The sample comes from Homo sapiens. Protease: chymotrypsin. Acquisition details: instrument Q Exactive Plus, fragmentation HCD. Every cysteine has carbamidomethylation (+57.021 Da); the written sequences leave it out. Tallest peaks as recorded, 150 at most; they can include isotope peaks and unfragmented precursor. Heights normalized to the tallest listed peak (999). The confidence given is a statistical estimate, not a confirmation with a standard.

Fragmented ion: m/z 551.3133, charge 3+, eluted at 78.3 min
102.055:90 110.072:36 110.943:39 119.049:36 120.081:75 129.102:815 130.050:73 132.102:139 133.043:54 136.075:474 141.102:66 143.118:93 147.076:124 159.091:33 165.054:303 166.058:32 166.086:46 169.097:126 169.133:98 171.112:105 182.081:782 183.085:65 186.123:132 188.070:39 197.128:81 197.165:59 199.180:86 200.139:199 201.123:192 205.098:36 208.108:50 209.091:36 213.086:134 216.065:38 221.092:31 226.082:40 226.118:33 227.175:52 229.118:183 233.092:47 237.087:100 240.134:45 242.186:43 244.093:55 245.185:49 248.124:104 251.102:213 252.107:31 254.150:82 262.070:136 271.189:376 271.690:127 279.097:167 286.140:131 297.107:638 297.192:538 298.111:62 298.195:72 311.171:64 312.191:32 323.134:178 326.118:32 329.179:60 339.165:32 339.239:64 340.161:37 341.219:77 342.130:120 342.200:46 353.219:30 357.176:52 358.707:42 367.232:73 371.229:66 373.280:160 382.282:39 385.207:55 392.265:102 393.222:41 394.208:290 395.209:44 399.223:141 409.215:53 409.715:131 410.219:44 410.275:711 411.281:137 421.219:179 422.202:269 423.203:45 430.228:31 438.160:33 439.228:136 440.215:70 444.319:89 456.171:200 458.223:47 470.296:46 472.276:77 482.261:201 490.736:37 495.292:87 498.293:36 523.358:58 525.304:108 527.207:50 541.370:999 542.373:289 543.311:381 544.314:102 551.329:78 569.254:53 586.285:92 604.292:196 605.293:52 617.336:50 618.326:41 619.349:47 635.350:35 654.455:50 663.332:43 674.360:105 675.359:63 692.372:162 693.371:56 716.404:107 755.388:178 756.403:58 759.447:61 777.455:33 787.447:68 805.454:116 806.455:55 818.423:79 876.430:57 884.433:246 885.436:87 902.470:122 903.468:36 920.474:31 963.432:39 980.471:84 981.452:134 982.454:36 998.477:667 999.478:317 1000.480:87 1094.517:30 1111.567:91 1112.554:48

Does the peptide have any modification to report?
No modification to report.

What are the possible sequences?
KELTAPDENIPAKIL [confident]

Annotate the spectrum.
541.37 y5, 410.28 internal IPAK, 998.48 b9, 297.19 internal PAK, 543.31 b5, 271.19 y5^2, 999.48 b9+i, 542.37 y5+i, 884.43 b8, 456.17 internal PDEN, 755.39 b7, 373.28 y3, 132.10 y1, 411.28 internal IPAK+i, 981.45 b9-NH3, 271.69 y5^2+i, 342.13 internal PDE, 525.30 b5-H2O, 544.31 b5+i, 1111.57 b10, 102.06 immonium E, 444.32 y4, 885.44 b8+i, 1000.48 b9+2i, 980.47 b9-H2O, 472.28 b4, 298.20 internal PAK+i, 371.23 b3, 569.25 internal PDENI, 357.18 internal ENI, 227.18 y2-H2O, 654.46 y6, 245.19 y2, 240.13 b2-H2O, 490.74 b9-H2O^2, 982.45 b9-NH3+i, 339.17 internal ENI-H2O, 353.22 b3-H2O

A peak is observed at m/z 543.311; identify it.
Ion: b5. m/z: 543.311. Corresponds to the first 5 residues (KELTA), charge 1+.

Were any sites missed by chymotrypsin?
Cleavage was missed after L3, for a total of 1.

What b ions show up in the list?
b3, b4, b5, b7, b8, b9 and b10.